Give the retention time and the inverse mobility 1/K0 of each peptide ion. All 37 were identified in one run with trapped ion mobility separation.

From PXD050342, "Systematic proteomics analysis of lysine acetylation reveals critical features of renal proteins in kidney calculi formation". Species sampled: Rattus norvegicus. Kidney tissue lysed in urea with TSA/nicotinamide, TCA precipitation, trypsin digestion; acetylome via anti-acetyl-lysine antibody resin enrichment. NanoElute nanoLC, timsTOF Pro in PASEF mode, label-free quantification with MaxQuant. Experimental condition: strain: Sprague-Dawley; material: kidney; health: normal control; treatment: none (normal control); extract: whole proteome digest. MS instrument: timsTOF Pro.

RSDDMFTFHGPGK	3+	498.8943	30.5	0.808
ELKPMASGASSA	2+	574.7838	15.5	0.899
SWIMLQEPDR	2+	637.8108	57.6	0.942
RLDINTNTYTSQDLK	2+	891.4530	33.6	1.134
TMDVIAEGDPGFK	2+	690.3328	46.6	0.996
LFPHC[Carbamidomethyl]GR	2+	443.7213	11.3	0.839
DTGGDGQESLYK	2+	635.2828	15.1	0.936
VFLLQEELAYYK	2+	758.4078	77.8	1.078
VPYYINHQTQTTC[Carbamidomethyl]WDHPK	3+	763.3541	29.6	1.004
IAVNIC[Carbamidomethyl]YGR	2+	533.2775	37.2	0.870
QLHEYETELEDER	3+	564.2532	25.9	0.832
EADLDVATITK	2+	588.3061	38.8	0.913
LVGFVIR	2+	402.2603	53.8	0.786
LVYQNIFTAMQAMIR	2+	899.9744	83.7	1.128
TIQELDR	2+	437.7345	14.6	0.801
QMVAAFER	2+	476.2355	28.2	0.848
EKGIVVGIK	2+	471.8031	21.4	0.856
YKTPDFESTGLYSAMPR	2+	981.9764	54.9	1.174
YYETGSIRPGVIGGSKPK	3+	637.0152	25.1	0.965
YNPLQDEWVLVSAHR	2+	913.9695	68.7	1.178
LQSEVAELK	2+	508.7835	23.3	0.869
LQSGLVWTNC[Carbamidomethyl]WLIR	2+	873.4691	79.7	1.125
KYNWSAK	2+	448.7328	9.6	0.826
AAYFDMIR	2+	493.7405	51.6	0.868
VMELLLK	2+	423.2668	53.4	0.807
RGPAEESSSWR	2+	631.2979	9.8	0.934
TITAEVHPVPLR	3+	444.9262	34.7	0.830
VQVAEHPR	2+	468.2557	7.6	0.852
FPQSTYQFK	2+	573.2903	34.3	0.903
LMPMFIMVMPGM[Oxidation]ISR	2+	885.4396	83.1	1.113
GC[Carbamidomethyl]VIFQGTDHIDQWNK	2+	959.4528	48.6	1.186
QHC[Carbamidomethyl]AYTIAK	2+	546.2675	9.4	0.917
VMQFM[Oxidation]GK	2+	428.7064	16.0	0.776
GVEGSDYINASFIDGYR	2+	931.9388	68.7	1.132
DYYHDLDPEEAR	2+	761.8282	33.2	1.050
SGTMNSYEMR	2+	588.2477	16.5	0.929
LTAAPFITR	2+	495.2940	45.1	0.833